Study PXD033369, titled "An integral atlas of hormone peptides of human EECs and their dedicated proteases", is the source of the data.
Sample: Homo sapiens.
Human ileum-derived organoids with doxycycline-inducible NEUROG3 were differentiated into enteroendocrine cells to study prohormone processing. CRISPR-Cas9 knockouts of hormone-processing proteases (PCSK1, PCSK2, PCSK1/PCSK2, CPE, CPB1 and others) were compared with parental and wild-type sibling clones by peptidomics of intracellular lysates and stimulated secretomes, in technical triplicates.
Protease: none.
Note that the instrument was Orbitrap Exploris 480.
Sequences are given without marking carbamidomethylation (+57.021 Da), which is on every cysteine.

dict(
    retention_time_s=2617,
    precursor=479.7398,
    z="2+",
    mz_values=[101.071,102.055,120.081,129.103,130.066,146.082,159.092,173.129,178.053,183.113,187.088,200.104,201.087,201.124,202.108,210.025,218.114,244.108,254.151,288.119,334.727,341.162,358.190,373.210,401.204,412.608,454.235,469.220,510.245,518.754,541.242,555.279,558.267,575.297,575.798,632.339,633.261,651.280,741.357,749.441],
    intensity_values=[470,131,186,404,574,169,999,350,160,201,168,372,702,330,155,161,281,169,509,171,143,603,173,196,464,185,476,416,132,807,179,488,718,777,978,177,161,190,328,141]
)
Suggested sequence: LSAEPGWQA
Posterior probability: 0.90
Alternative assignments: n/a
Modified residues: none
Chemical formula: C43H63N11O14
Calculated mass: 957.4556 Da
Intensity explained: 55%
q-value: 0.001
Protein match: Chromogranin-A (CHGA, P10645)
Protein positions: 217-225
Residues whose order the peaks leave open: L1-S2, A3-E4, P5-G6, Q8-A9
Peak assignments: 218.11 (y(2)), 558.27 (y(5)), 201.12 (b(2)), 401.20 (b(4)), 555.28 (b(6)), 741.36 (b(7)), 200.10 (y(2)-H2O), 201.09 (y(2)-NH3), 541.24 (y(5)-NH3), 183.11 (b(2)-H2O), 254.15 (b(3)-H2O), 173.13 (a(2)), 373.21 (a(4)), 288.12 (internal SAE), 341.16 (internal PGW), 469.22 (internal PGWQ), 101.07 (Q immonium), 102.06 (E immonium), 159.09 (W immonium)